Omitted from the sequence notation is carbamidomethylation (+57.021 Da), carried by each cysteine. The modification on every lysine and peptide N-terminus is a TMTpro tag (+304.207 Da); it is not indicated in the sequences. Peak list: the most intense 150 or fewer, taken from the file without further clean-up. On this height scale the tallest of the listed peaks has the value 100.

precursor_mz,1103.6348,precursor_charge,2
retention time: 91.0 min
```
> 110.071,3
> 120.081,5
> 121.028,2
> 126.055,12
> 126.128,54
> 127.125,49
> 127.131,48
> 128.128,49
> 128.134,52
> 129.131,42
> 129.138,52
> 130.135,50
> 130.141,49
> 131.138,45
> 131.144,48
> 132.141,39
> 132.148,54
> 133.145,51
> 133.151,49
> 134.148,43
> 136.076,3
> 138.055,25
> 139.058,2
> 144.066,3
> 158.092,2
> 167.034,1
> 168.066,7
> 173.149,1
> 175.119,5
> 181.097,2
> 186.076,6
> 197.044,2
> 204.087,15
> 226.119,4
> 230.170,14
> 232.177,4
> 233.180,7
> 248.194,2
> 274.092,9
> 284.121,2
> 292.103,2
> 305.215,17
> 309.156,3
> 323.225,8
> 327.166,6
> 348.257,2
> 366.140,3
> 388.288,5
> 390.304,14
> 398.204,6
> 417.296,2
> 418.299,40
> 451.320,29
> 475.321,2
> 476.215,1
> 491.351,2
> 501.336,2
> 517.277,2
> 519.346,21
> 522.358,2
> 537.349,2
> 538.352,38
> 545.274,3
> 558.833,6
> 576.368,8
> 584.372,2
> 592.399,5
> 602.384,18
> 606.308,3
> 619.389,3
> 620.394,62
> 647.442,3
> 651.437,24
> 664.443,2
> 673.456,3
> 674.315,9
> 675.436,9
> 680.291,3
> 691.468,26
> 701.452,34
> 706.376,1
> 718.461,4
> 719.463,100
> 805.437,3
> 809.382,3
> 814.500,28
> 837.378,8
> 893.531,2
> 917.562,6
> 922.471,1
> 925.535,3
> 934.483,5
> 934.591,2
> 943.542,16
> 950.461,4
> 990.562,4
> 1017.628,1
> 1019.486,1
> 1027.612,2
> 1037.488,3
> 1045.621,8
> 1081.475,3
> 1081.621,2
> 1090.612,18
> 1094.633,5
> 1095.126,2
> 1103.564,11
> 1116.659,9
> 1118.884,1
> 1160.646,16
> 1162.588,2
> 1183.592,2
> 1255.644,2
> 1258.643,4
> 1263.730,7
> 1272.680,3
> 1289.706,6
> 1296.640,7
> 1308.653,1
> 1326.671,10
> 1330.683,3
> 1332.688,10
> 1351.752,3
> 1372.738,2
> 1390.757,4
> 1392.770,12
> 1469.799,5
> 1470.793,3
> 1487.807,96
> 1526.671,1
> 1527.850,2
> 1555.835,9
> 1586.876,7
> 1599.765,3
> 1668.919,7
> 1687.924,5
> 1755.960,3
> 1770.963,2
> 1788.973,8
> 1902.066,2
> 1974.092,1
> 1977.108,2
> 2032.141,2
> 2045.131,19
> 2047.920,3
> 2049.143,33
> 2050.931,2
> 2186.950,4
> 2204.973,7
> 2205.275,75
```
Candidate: LTTVPTQAFEYLSK
Reliability: secure, 99%
PTMs: only the fixed ones | Theoretical neutral mass: 2205.2542 Da | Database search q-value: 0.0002 | Protein: Leucine-rich repeat-containing protein 4B (Lrrc4b, P0CC10) | Taxon: Rattus norvegicus | Observed mass: 2205.255 Da
Matched peaks: y1 (451.320), y2 (538.352), y3 (651.437), y4 (814.500), y5 (943.542), y6 (1090.612), y8 (1289.706), y9 (1390.757), y10 (1487.807), y11 (1586.876), y12 (1687.924), y13 (1788.973), b1 (418.299), b2 (519.346), b3 (620.394), b4 (719.463), b6 (917.562), b7 (1045.621), b8 (1116.659), b9 (1263.730), b10 (1392.770), b11 (1555.835), b12 (1668.919), b13 (1755.960), y5-H2O (925.535), y8-NH3 (1272.680), y9-H2O (1372.738), y10-H2O (1469.799), y13-H2O (1770.963), b2-H2O (501.336), b3-H2O (602.384), b4-H2O (701.452), b7-H2O (1027.612), a1 (390.304), a2 (491.351), a3 (592.399), a4 (691.468), a7 (1017.628), prec-H2O^2 (1094.633), int PTQ-H2O (309.156), int PTQ (327.166), int PTQA (398.204), int QAFE (476.215), int PTQAF (545.274), int PTQAFE (674.315), imm(F) (120.081), imm(Y) (136.076), cleaved tag (305.215), tag reporter (126.128), tag reporter (127.125), tag reporter (127.131), tag reporter (128.128), tag reporter (128.134), tag reporter (129.131), tag reporter (129.138), tag reporter (130.135), tag reporter (130.141), tag reporter (131.138), tag reporter (131.144), tag reporter (132.141), tag reporter (132.148), tag reporter (133.145), tag reporter (133.151), tag reporter (134.148), prec-H2O^2+i (1095.126), y10-H2O+i (1470.793)

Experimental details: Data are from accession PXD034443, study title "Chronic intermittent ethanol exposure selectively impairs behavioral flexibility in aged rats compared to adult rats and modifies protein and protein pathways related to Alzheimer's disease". The sample material stems from Rattus norvegicus. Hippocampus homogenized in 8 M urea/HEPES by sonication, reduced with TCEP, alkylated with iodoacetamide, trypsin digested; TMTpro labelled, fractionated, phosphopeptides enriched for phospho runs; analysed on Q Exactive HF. Sample details: material: hippocampus; time: young adult (8 weeks old at start); tmt mix: ethanol gavage and water gavage rats; fraction: 14. Proteolysis: trypsin. The instrument used was Q Exactive HF.